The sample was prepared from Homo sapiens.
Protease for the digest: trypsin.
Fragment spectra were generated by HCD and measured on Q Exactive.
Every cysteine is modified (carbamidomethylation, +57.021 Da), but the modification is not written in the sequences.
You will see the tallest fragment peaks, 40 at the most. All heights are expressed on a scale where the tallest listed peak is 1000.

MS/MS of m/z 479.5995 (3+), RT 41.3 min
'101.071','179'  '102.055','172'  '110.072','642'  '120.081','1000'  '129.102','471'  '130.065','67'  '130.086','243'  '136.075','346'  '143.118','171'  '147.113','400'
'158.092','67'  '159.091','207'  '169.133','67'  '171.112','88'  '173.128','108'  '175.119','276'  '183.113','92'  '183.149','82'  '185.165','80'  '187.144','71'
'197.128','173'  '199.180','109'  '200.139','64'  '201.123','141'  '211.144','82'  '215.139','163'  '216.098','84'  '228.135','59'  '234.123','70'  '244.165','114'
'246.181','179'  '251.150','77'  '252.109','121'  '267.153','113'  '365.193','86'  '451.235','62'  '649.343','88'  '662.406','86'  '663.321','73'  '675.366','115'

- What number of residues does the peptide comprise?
  13 residues long.

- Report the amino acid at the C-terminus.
  Lysine, written K.

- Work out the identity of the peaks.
  110.07 -> imm H, 129.10 -> y1-H2O, 130.09 -> y1-NH3, 147.11 -> y1, 246.18 -> y2, 252.11 -> b2, 365.19 -> b3, 649.34 -> b6, 675.37 -> y6

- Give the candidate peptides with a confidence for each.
  HNINIGITNVDVK
Conf.: 0.99

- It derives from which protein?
  Choline/ethanolamine transporter FLVCR1 (FLVCR1, Q9Y5Y0), residues 518 to 530.